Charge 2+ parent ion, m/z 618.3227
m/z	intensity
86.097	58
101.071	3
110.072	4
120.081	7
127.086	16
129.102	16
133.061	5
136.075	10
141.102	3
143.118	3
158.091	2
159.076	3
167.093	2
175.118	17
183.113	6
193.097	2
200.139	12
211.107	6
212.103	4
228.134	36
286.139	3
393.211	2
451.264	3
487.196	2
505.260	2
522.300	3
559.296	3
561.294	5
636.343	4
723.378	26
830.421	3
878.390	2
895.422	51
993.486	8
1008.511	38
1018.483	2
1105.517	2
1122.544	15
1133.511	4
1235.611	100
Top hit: INID[+57.0215]SNALYR (confidence 90%)
Elemental formula: C53H86N16O18 | Monoisotopic mass: 1234.6306 Da | Precursor error: +0.2 ppm | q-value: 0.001 | Protein's organism: Pseudomonas aeruginosa
Peak annotations:
ion	m/z
Imm-L/I	86.10
y7	895.42
y8	1008.51
b2	228.13
y6	723.38
y1	175.12
y9	1122.54
a2	200.14
Imm-Y	136.08
b2-NH3	211.11
y5	636.34
y4	522.30
y3	451.26
ID[+57.0215] internal	286.14
y1-NH3	158.09
y7-NH3	878.39
y9-NH3	1105.52

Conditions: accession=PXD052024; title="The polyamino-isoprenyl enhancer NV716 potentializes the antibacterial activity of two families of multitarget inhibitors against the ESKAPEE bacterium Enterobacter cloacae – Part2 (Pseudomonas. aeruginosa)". Sample species: Pseudomonas aeruginosa BWHPSA046. Target proteins of the cyclophostin/cyclipostin analog inhibitor probe CyC32yne were captured from a total lysate of Pseudomonas aeruginosa PAO1 by click-chemistry activity-based protein profiling. Probe-treated lysate was compared with a DMSO control lysate by label-free proteomics. Sample conditions: strain: PAO1; material: total cell lysate; extract: streptavidin enrichment of desthiobiotin-clicked proteins. Digested with trypsin. The data come from Q Exactive Plus. Fragments with a clear isotope pattern were recalculated as singly charged ions.